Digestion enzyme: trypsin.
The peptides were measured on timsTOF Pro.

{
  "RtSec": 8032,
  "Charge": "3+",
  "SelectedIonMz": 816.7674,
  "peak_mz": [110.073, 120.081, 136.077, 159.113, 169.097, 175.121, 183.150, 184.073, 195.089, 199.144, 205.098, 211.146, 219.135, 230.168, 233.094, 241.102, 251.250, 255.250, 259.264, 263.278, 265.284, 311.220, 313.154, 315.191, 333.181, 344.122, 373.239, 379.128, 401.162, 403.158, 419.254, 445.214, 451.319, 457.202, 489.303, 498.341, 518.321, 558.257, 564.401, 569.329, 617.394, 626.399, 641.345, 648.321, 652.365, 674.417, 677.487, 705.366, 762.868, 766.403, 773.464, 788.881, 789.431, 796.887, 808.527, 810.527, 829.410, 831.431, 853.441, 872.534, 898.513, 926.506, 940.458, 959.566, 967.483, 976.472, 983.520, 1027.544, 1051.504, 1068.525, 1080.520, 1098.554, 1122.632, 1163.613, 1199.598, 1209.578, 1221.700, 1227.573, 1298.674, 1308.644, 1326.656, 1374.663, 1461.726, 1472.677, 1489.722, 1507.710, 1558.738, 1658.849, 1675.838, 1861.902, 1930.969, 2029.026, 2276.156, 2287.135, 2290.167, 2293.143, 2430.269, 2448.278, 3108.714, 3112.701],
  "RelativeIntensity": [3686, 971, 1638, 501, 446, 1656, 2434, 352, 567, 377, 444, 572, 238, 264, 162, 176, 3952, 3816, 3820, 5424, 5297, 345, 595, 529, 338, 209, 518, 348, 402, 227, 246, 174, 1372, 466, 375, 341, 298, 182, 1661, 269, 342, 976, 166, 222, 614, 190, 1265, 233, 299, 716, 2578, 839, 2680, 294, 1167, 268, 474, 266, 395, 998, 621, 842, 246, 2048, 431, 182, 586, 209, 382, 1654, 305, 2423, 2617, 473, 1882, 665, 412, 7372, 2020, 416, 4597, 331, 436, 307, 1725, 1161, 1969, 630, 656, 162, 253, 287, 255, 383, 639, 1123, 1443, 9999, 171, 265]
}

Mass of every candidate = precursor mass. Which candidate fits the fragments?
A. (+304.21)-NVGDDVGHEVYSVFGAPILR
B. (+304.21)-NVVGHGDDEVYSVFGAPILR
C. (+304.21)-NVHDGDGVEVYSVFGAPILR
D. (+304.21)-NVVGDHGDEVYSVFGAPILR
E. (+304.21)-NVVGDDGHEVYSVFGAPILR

Candidate D.

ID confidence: 99%
Annotation:
* 110.073 = Imm-H
* 120.081 = Imm-F
* 136.077 = Imm-Y
* 169.097 = int. AP
* 175.121 = y1
* 183.150 = int. PI-CO
* 195.089 = int. HG
* 199.144 = int. VV
* 205.098 = int. FG
* 211.146 = int. PI
* 419.254 = b1
* 498.341 = y4
* 518.321 = b2
* 617.394 = b3
* 626.399 = y6
* 674.417 = b4
* 773.464 = y7
* 788.881 = b12++
* 789.431 = b5
* 829.410 = b13-H2O++
* 872.534 = y8
* 926.506 = b6
* 940.458 = b15++
* 959.566 = y9
* 983.520 = b7
* 1080.520 = b8-H2O
* 1098.554 = b8
* 1122.632 = y10
* 1199.598 = a9
* 1209.578 = b9-H2O
* 1221.700 = y11
* 1227.573 = b9
* 1308.644 = b10-H2O
* 1326.656 = b10
* 1461.726 = a11
* 1472.677 = b11-NH3
* 1489.722 = b11
* 1558.738 = b12-H2O
* 1675.838 = b13
* 1861.902 = b15-H2O
* 1930.969 = y18
* 2448.278 = precursor